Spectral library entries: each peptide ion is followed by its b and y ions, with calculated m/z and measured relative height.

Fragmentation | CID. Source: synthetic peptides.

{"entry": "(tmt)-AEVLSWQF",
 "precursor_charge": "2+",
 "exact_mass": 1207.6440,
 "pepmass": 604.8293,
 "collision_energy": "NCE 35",
 "productMz": [1043.572,915.514,779.409,729.434,680.340,642.402,567.256,529.318,480.224,430.250,294.145],
 "h": [12,75,4,100,6,86,24,18,18,8,29],
 "ion": ["b7","b6","y6","b5","y5","b4","y4","b3","y3","b2","y2"]}

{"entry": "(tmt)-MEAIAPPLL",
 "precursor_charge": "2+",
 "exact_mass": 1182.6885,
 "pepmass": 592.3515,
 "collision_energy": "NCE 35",
 "productMz": [1052.601,842.464,745.412,674.374,561.290,510.329,439.292,342.239],
 "h": [1,2,100,16,1,13,86,2],
 "ion": ["b8","b6","b5","b4","b3","y5","y4","y3"]}

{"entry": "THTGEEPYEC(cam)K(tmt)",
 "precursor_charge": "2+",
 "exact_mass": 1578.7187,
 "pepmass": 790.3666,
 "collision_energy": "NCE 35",
 "productMz": [1341.619,1240.572,1204.458,1183.550,1054.508,1044.427,925.465,915.384,828.412,752.321,739.843,671.313,665.349,655.268,620.789,602.732,592.279,536.306,527.757,526.226,463.236,376.276,340.162,239.114],
 "h": [29,27,2,6,22,5,100,3,4,2,18,18,12,41,4,3,2,19,2,11,4,9,6,12],
 "ion": ["y9","y8","b10","y7","y6","b9","y5","b8","y4","b7","y10^2+","y9^2+","y3","b6","y8^2+","b10^2+","y7^2+","y2","y6^2+","b5","y5^2+","y1","b3","b2"]}

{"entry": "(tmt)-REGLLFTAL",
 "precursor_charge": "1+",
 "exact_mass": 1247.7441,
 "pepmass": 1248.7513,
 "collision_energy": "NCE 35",
 "productMz": [1117.657,1046.620,945.572,863.487,798.503,685.419,572.335,564.339,515.314,386.271],
 "h": [100,35,32,2,27,16,7,1,21,19],
 "ion": ["b8","b7","b6","y8","b5","b4","b3","y5","b2","b1"]}

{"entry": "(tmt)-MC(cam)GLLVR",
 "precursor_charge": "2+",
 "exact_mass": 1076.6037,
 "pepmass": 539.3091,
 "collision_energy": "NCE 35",
 "productMz": [903.499,804.431,717.408,691.347,578.263,557.377,521.241,500.355,387.271,361.211,274.187,175.119],
 "h": [61,100,32,60,15,9,9,2,3,13,4,23],
 "ion": ["b6","b5","y6","b4","b3","y5","b2","y4","y3","b1","y2","y1"]}

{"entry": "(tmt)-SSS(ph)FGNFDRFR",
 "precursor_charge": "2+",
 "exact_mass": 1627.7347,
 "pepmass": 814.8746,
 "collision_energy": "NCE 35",
 "productMz": [1454.630,1312.547,1307.562,1225.515,1151.461,1058.517,1036.434,911.448,889.365,854.427,775.323,740.384,727.819,718.301,656.777,654.285,613.261,593.315,571.233,529.762,478.288,456.228,427.717,404.234,322.187,317.202],
 "h": [9,2,3,4,65,23,7,10,5,4,43,14,18,8,3,4,3,4,4,2,100,12,1,8,18,6],
 "ion": ["b10","y10","b9","y9","b8","y8","b7","y7","b6","y6","b5","y5","b10^2+","b4","y10^2+","b9^2+","y9^2+","y4","b3","y8^2+","y3","y7^2+","y6^2+","b2","y2","b1"]}

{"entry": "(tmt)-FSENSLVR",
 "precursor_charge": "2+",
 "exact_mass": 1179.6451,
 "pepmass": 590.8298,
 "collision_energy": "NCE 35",
 "productMz": [1006.541,907.472,804.421,794.388,717.389,707.356,593.313,474.303,464.271,387.271,377.239,274.187,175.119],
 "h": [85,100,62,63,13,21,4,16,22,5,25,4,27],
 "ion": ["b7","b6","y7","b5","y6","b4","b3","y4","b2","y3","b1","y2","y1"]}

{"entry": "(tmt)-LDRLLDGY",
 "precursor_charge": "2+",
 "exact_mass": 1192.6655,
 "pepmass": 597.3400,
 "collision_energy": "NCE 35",
 "productMz": [1012.599,851.426,840.550,736.399,580.298,506.803,478.292,467.214,458.281,420.779,364.237,343.254,239.103,182.081],
 "h": [2,2,1,6,4,16,100,2,11,4,2,2,1,1],
 "ion": ["b7","y7","b5","y6","y5","b7^2+","b6^2+","y4","b2","b5^2+","b4^2+","b1","y2","y1"]}